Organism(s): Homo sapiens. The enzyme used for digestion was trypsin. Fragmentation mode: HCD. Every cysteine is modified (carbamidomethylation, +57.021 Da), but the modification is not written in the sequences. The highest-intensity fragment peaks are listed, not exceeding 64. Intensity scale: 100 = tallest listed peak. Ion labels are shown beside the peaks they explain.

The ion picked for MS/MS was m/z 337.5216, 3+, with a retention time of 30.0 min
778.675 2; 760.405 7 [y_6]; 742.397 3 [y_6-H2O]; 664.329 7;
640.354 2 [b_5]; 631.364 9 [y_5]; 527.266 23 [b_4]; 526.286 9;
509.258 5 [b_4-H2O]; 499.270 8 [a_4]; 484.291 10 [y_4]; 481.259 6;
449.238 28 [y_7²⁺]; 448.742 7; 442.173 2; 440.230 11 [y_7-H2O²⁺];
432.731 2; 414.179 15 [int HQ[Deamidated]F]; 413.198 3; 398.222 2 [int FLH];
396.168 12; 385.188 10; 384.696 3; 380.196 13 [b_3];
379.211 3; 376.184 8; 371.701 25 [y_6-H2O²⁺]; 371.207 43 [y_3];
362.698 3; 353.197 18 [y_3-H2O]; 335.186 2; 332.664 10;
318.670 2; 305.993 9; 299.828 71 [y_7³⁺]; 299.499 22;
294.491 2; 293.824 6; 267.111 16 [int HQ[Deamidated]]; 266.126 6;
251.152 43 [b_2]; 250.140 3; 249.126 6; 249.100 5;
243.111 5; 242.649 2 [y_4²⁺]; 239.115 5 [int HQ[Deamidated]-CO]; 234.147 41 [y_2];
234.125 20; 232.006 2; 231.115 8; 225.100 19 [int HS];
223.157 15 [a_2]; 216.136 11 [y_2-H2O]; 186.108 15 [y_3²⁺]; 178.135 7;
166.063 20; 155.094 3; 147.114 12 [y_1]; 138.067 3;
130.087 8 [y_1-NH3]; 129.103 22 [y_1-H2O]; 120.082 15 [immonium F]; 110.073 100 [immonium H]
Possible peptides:
1) LHQ[Deamidated]FLHSK [firm]
Theoretical neutral mass: 1009.5345 Da
Bonds covered: 7 of 7
Protein's organism: Homo sapiens
Residues whose order the peaks leave open: none